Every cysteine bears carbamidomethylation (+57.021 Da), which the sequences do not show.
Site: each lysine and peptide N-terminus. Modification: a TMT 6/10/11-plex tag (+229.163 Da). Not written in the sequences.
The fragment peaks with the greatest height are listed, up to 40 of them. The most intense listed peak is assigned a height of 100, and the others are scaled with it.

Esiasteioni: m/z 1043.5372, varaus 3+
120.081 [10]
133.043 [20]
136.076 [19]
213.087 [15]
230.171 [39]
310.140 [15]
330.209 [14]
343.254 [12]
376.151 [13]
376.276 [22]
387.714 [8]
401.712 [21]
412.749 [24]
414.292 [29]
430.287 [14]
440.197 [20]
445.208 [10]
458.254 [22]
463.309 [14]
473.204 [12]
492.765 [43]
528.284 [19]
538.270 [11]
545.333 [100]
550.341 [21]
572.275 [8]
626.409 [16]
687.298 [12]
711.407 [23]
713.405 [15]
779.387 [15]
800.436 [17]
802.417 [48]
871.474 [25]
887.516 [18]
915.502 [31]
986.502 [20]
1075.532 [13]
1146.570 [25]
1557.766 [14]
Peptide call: IAMPCLCAIAGALPPDYVDASYSSK, probability 0.99
Modified residues: only the fixed ones | Molecular formula: C133[13C]8H224N30[15N]2O41S3 | Calculated mass: 3127.5798 Da | Error: +3.2 ppm | Share of listed intensity explained: 68% | Bond coverage: 15 of 24 | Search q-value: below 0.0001 | Source protein: Ryanodine receptor 1 (Ryr1, E9PZQ0) | Neutral mass: 3127.590 Da | Stretches of unproven order: P4-C5, I9-L13, P14-V18
Identified fragments: 376.276 -> y1, 463.309 -> y2, 550.341 -> y3, 713.405 -> y4, 800.436 -> y5, 871.474 -> y6, 986.502 -> y7, 1557.766 -> y12, 779.387 -> y12(2+), 343.254 -> b1, 414.292 -> b2, 545.333 -> b3, 802.417 -> b5, 915.502 -> b6, 1075.532 -> b7, 1146.570 -> b8, 213.087 -> internal PD, 310.140 -> internal PPD, 376.151 -> internal PDY, 473.204 -> internal PPDY, 572.275 -> internal PPDYV, 687.298 -> internal PPDYVD, 133.043 -> C(cam) immonium, 136.076 -> Y immonium, 230.171 -> cleaved tag

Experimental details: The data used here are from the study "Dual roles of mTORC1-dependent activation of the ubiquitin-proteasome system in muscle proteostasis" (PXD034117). The sample derives from Mus musculus. Experimental condition: material: skeletal muscle. Proteins were digested with trypsin. Source instrument: Q Exactive HF.